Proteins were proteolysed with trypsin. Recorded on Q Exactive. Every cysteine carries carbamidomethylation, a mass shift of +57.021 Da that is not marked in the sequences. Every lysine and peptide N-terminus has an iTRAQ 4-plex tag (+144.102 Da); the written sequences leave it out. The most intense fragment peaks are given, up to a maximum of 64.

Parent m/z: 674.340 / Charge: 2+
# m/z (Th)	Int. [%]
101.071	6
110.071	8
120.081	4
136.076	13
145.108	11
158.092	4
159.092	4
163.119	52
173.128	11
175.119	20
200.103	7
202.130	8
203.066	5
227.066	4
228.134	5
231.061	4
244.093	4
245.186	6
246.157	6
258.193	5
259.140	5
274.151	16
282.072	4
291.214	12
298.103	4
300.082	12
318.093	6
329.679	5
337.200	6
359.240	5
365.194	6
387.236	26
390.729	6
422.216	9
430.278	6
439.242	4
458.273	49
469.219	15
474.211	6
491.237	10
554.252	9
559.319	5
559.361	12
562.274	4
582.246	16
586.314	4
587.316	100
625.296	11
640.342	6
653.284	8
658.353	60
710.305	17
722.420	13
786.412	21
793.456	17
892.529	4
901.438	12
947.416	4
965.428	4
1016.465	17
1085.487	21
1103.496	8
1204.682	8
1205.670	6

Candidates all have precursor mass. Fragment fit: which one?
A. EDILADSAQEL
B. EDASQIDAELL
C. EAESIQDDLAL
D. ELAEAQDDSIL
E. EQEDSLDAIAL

D, ELAEAQDDSIL. Counting the matched b and y ions gives 1 for A, 3 for B, 1 for C, 11 for D and 1 for E.

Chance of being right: 0.99
Fragment assignments:
  245.19 y2
  562.27 y5
  274.15 b1
  387.24 b2
  458.27 b3
  587.32 b4
  658.35 b5
  786.41 b6
  901.44 b7
  1016.47 b8
  1103.50 b9
  640.34 b5-H2O
  1085.49 b9-H2O
  246.16 a1
  359.24 a2
  430.28 a3
  559.32 a4
  200.10 int AQ
  203.07 int DS
  231.06 int DD
  244.09 int QD
  300.08 int DDS-H2O
  318.09 int DDS
  101.07 imm(Q)
  145.11 tag ion